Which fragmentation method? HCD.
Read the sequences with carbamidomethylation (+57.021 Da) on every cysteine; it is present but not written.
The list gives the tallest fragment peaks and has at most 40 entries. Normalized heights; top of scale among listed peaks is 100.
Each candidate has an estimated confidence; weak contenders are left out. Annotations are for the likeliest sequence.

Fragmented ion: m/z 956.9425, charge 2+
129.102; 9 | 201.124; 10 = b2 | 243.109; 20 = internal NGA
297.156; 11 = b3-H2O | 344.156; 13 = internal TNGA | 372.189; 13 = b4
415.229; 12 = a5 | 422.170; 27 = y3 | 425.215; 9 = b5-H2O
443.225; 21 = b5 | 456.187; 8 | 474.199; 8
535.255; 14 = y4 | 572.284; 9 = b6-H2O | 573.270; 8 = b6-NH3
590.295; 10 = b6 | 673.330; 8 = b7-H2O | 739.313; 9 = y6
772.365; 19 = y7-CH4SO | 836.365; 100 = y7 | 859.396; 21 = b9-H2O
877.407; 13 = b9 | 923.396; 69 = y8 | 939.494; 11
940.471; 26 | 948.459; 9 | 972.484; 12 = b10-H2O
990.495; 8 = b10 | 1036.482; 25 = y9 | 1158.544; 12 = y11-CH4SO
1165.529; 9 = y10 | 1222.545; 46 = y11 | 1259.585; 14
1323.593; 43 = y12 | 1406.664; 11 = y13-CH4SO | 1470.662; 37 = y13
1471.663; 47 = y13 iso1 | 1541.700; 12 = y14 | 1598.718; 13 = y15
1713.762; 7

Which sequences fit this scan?
VTNGAFTGEISPGM(ox)IKDC
Est. probability: 0.99

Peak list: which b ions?
b2, b4, b5, b6, b9 and b10.

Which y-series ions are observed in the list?
y3, y4, y6, y7, y8, y9, y10, y11, y12, y13, y14 and y15.

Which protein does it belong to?
Triosephosphate isomerase (TPI1, P60174), residues 70 to 87.